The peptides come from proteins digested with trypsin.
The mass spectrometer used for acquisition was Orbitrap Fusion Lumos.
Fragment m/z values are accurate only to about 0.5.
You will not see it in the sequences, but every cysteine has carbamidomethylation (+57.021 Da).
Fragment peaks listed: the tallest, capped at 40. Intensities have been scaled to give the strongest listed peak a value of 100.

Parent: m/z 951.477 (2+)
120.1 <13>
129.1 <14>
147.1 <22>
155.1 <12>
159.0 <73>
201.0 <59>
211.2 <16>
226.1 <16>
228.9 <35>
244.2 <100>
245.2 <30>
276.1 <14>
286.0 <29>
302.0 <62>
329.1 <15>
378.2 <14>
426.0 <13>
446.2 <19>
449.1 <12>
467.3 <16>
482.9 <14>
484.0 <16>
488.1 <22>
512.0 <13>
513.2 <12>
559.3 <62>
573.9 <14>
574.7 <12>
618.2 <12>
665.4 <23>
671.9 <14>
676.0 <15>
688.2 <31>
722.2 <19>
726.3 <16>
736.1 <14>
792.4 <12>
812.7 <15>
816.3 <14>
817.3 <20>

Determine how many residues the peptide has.
15 amino acid residues.

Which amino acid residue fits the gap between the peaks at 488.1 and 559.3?
The distance between the peaks is 71.2, which fits the residue mass of alanine (A), 71.0.

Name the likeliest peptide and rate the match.
EVWDYVFFKEAPFPK
Chance of being right: 0.99
Could also be: none in contention

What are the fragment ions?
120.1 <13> [immonium F]
129.1 <14> [unknown]
147.1 <22> [y1]
155.1 <12> [unknown]
159.0 <73> [immonium W]
201.0 <59> [a2]
211.2 <16> [unknown]
226.1 <16> [y2-H2O]
228.9 <35> [b2]
244.2 <100> [y2]
245.2 <30> [unknown]
276.1 <14> [unknown]
286.0 <29> [unknown]
302.0 <62> [unknown]
329.1 <15> [unknown]
378.2 <14> [unknown]
426.0 <13> [unknown]
446.2 <19> [unknown]
449.1 <12> [unknown]
467.3 <16> [unknown]
482.9 <14> [unknown]
484.0 <16> [unknown]
488.1 <22> [y4]
512.0 <13> [b4-H2O]
513.2 <12> [unknown]
559.3 <62> [y5]
573.9 <14> [unknown]
574.7 <12> [unknown]
618.2 <12> [unknown]
665.4 <23> [unknown]
671.9 <14> [unknown]
676.0 <15> [unknown]
688.2 <31> [y6]
722.2 <19> [unknown]
726.3 <16> [unknown]
736.1 <14> [unknown]
792.4 <12> [b6]
812.7 <15> [unknown]
816.3 <14> [y7]
817.3 <20> [unknown]

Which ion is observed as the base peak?
The ion y2 accounts for m/z 244.2: the last 2 residues (PK), charge 1+.

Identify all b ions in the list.
b2 and b6.

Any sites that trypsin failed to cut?
Yes, 1; the enzyme did not cut after K9.

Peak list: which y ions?
y1, y2, y4, y5, y6 and y7.